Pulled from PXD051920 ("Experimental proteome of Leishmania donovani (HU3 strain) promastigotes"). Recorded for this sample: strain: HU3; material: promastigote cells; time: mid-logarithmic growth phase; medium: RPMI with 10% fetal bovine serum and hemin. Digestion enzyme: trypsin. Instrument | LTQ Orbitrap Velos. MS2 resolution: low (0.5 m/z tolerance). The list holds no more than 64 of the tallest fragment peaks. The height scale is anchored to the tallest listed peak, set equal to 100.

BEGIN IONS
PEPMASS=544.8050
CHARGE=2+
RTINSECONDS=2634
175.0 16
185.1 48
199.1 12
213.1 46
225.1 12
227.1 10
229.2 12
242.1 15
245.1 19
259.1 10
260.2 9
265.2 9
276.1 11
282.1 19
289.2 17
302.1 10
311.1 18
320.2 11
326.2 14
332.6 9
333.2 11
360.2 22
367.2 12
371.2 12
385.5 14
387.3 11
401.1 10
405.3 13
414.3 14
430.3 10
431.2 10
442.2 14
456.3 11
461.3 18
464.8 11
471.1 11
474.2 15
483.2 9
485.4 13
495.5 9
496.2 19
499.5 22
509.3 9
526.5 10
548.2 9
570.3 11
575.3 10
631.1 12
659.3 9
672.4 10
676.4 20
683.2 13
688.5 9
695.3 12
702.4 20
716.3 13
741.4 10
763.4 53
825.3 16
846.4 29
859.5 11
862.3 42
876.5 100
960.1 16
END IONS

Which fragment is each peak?
333.2 (y3 +ADK) | 461.3 (y4 +Q) | 548.2 (y5 +S) | 676.4 (y6 +Q) | 763.4 (y7 +S) | 876.5 (y8 +L) | 213.1 (b2 +LV) | 326.2 (b3 +L) | 245.1 (y2-NH3) | 659.3 (y6-NH3) | 185.1 (a2)

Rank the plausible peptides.
LVLSQSQADK
How sure: 99%

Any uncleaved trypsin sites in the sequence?
None were missed.

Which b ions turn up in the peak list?
b2 and b3.